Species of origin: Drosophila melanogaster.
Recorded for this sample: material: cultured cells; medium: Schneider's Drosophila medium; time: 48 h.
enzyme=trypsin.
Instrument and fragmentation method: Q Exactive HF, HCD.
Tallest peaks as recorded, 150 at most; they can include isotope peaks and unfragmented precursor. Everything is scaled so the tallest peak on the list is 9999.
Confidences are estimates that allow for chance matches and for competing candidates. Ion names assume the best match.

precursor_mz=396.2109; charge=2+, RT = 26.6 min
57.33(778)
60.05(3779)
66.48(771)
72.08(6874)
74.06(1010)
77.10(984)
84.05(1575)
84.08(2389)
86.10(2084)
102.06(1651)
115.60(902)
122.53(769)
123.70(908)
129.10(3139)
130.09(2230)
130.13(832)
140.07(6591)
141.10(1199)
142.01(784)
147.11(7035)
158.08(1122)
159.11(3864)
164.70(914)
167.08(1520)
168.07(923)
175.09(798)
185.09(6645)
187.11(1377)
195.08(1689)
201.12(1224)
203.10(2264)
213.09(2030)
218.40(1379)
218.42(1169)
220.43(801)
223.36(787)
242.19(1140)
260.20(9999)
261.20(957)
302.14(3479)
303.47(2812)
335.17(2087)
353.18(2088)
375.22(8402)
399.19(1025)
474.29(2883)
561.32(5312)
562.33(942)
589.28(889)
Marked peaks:
S immonium: 60.05
V immonium: 72.08
T immonium: 74.06
E-H2O immonium: 84.05
K-NH3 immonium: 84.08
L/I immonium: 86.10
a1+: 102.06
y1-H2O+: 129.10
y1-NH3+: 130.09
y1+: 147.11
internal SV-CO: 159.11
internal SV: 187.11
a2+: 203.10
b2-H2O+: 213.09
y2-H2O+: 242.19
y2+: 260.20
y2+ isotope: 261.20
internal SVD: 302.14
y3+: 375.22
b4-H2O+: 399.19
y4+: 474.29
y5+: 561.32
y5+ isotope: 562.33
Proposed peptides:
1) ETSVDLK: 0.90
Elemental formula: C33H58N8O14 | Calculated monoisotopic mass: 790.4072 Da | Explained intensity: 65% | Cleavages seen: 5 of 6